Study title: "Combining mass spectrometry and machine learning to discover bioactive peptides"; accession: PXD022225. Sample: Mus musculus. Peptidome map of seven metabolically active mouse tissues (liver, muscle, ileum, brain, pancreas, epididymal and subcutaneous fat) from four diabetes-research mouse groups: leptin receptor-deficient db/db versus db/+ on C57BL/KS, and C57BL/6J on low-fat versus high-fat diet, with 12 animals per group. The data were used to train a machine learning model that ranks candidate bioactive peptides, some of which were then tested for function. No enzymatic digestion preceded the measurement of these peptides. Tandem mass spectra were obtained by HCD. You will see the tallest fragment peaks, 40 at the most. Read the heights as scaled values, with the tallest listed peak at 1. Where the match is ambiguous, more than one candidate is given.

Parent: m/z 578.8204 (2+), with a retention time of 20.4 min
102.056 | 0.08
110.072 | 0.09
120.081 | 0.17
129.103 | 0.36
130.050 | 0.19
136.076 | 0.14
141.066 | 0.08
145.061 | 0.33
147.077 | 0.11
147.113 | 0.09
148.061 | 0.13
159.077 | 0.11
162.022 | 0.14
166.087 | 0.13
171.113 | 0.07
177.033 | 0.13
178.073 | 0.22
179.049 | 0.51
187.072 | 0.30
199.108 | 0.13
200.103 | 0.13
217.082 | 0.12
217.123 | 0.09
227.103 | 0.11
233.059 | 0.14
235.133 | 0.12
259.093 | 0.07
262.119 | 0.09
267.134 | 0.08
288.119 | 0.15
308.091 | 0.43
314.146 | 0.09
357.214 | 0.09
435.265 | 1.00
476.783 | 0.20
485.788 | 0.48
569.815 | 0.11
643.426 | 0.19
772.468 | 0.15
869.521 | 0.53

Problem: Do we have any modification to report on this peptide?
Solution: None to report.

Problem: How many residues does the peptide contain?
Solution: 10 amino acid residues.

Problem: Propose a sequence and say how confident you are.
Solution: ADTPENLRLK
How sure: very high, 99%

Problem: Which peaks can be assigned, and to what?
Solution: 102.056 [imm(E)]; 129.103 [y1-H2O]; 147.113 [y1]; 159.077 [a2]; 171.113 [internal-TP-CO]; 187.072 [b2]; 199.108 [internal-TP]; 217.082 [internal-DT]; 227.103 [internal-PE]; 288.119 [b3]; 435.265 [y7²⁺]; 476.783 [y8-H2O²⁺]; 485.788 [y8²⁺]; 569.815 [precursor-H2O²⁺]; 643.426 [y5]; 772.468 [y6]; 869.521 [y7]

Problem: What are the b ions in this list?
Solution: b2 and b3.

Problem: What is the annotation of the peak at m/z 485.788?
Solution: The annotation at m/z 485.788 is y8²⁺, which stands for the last 8 residues (TPENLRLK), charge 2+.

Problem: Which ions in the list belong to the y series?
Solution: y1, y5, y6, y7 and y8.

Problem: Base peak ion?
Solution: What appears at m/z 435.265 is y7²⁺, namely the last 7 residues (PENLRLK), charge 2+.